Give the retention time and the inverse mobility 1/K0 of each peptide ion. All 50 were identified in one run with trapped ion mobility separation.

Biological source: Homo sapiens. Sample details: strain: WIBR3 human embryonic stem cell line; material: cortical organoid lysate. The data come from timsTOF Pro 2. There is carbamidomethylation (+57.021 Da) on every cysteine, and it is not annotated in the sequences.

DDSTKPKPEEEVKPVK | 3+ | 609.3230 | 10.2 min | 0.845
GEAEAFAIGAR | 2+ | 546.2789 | 33.1 min | 0.844
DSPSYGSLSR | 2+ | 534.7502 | 20.7 min | 0.838
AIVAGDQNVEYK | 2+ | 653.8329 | 25.7 min | 0.923
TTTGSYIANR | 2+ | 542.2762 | 11.9 min | 0.835
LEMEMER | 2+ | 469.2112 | 23.7 min | 0.780
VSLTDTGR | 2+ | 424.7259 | 14.1 min | 0.749
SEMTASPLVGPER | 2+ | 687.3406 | 35.3 min | 0.920
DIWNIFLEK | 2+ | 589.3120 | 82.6 min | 0.850
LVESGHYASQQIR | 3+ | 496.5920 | 16.8 min | 0.769
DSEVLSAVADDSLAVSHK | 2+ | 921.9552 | 53.0 min | 1.152
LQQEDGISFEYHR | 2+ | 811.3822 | 35.0 min | 1.049
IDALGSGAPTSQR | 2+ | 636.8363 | 23.0 min | 0.915
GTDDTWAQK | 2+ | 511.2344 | 11.3 min | 0.802
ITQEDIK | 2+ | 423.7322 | 11.8 min | 0.751
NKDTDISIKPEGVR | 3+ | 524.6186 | 20.3 min | 0.835
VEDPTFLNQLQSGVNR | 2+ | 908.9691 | 57.7 min | 1.078
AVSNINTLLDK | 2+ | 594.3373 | 42.4 min | 0.878
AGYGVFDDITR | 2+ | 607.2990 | 51.0 min | 0.874
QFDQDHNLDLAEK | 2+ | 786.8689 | 30.5 min | 0.982
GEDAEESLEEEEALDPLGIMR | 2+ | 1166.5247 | 78.3 min | 1.193
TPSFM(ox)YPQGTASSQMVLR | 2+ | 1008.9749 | 53.0 min | 1.119
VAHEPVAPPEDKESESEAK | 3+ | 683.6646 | 13.3 min | 0.858
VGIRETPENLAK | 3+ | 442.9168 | 22.8 min | 0.711
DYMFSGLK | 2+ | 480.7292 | 48.3 min | 0.815
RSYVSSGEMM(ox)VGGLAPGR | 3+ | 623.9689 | 38.5 min | 0.794
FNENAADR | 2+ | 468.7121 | 7.4 min | 0.777
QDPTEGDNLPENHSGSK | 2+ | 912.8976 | 12.4 min | 1.033
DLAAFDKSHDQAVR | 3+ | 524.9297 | 23.0 min | 0.793
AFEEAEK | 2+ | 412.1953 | 7.1 min | 0.718
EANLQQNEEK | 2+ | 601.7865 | 6.1 min | 0.856
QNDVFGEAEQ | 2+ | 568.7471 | 33.6 min | 0.842
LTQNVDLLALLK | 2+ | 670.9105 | 75.5 min | 0.917
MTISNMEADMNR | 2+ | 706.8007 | 40.5 min | 0.944
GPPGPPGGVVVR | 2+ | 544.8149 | 28.6 min | 0.829
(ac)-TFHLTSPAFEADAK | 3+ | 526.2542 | 34.2 min | 0.775
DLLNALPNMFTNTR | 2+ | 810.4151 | 80.8 min | 1.011
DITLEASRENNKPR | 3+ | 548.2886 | 13.3 min | 0.811
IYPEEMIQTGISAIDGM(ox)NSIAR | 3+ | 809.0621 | 81.0 min | 0.996
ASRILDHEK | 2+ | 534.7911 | 45.0 min | 0.821
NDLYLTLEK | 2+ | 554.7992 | 45.6 min | 0.863
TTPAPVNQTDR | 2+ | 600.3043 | 10.1 min | 0.861
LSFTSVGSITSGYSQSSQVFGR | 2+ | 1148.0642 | 66.1 min | 1.202
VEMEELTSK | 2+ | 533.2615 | 25.7 min | 0.824
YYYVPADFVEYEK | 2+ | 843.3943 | 61.6 min | 1.044
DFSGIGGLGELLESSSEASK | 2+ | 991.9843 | 81.7 min | 1.120
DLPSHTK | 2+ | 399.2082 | 1.3 min | 0.718
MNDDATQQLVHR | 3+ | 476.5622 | 20.3 min | 0.742
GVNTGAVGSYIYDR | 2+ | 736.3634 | 43.0 min | 0.962
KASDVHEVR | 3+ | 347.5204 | 2.7 min | 0.696